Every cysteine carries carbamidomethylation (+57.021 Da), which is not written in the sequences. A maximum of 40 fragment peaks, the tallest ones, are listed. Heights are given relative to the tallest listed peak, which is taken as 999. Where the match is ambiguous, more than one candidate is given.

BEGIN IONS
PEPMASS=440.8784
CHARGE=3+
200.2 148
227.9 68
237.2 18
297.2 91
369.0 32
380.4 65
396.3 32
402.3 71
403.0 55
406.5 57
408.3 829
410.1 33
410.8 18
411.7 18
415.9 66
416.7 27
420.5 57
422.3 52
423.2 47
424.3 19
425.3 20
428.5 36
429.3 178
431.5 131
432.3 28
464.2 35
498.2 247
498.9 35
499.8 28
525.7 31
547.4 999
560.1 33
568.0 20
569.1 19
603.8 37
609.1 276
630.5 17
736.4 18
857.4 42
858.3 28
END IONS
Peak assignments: 297.2 (y4 2+), 547.4 (y8 2+), 603.8 (y9 2+ +I), 227.9 (b2 +NI), 464.2 (b4 +VH), 200.2 (a2), 429.3 (y6 2+ or b7-H2O 2+), 498.2 (y7 2+ or y8-H3PO4 2+), 408.3 (p-H3PO4 3+)
Call: NIVHPS(ph)FRDR, high, 99%
PTMs: phosphorylation on S6
Monoisotopic mass: 1319.6136 Da
Error: -0.2 ppm
Intensity explained: 65%
Backbone bonds with an ion: 4 of 9
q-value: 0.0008
Residues whose order the peaks leave open: V3-H4, P5-S6, F7-R10

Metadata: The sample comes from Arabidopsis thaliana. Enzymatic digestion was performed using trypsin. Instrument | LTQ Orbitrap. The fragment scans are low resolution (about ±0.5 m/z).